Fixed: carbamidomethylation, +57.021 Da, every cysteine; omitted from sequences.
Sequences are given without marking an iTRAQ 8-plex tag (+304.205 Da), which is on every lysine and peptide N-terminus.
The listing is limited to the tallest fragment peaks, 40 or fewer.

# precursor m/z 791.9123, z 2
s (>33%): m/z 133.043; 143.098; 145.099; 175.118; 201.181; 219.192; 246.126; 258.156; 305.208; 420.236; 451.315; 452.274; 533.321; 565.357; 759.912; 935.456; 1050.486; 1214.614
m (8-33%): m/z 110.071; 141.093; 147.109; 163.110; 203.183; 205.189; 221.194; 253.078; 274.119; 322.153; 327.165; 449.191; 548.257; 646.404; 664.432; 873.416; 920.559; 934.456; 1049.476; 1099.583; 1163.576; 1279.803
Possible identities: {"DLISWINDM[+15.9949]R": "confident, 99%"}
Mods: oxidation on M9; Chemical formula: C62[13C]7H111N18[15N]O21S; Mass error: -1.7 ppm; Intensity explained: 32%; Backbone bonds with an ion: 5 of 9; Taxon: Penaeus vannamei; Precursor neutral mass: 1581.810 Da; Order not fixed by the main ion series: S4-D8
Assigned peaks: 175.118 = y_1+, 258.156 = y_2-CH4SO+, 322.153 = y_2+, 420.236 = b_1+, 533.321 = b_2+, 646.404 = b_3+, 759.912 = parent-CH4SO++, 873.416 = y_7-CH4SO+, 1050.486 = y_8+, 1099.583 = y_9-CH4SO+, 1163.576 = y_9+

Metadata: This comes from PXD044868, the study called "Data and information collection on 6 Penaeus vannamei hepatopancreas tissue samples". The sample originates from Penaeus vannamei. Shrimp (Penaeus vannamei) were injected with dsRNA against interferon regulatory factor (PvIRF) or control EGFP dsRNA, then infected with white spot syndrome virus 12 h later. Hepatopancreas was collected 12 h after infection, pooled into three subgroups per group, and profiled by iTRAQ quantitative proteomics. Experimental condition: material: hepatopancreas; treatment: white spot syndrome virus infection; time: 12 h post infection. Proteolysis: trypsin. The mass spectrometer used for acquisition was Q Exactive HF.